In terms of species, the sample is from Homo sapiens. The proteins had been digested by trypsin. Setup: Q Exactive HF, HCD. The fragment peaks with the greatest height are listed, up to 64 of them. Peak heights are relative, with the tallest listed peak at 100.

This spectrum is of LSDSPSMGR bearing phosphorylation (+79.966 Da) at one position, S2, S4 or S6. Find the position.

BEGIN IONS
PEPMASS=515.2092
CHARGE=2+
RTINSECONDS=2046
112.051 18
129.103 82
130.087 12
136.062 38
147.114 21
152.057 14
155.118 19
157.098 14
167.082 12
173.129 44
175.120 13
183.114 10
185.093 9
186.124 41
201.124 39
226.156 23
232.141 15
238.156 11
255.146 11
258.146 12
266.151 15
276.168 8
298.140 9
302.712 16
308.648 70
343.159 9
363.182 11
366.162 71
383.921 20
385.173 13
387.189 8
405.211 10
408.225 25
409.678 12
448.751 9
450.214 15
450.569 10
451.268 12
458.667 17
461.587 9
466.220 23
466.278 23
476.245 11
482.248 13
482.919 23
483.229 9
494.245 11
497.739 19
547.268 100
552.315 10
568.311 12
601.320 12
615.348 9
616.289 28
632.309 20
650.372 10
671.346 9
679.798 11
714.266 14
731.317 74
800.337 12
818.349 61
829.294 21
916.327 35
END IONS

Assigned site S4: LSDS[+79.9663]PSMGR. The evidence from b2 at 201.124, y6 at 714.266 and y7 at 829.294 fits S4 and not S2. Looking at y4 at 450.214 and y5 at 547.268, the match is with S4, not with S6.

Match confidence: 99%
Assigned peaks: y5 = 547.268 | y7-H3PO4 = 731.317 | y7-H3PO4++ = 366.162 | y6-H3PO4++ = 308.648 | y8-H3PO4 = 818.349 | a2 = 173.129 | b2 = 201.124 | y8 = 916.327 | y6-H3PO4 = 616.289 | prec-H3PO4++ = 466.220 | y7 = 829.294 | y8++ = 458.667 | y2 = 232.141 | y4 = 450.214 | y6 = 714.266 | int(PS-CO) = 157.098 | y1 = 175.120 | b4-H3PO4 = 385.173 | y8-H3PO4++ = 409.678 | int(PS-H2O) = 167.082 | y3 = 363.182 | b2-H2O = 183.114 | int(PS) = 185.093 | b3-H2O = 298.140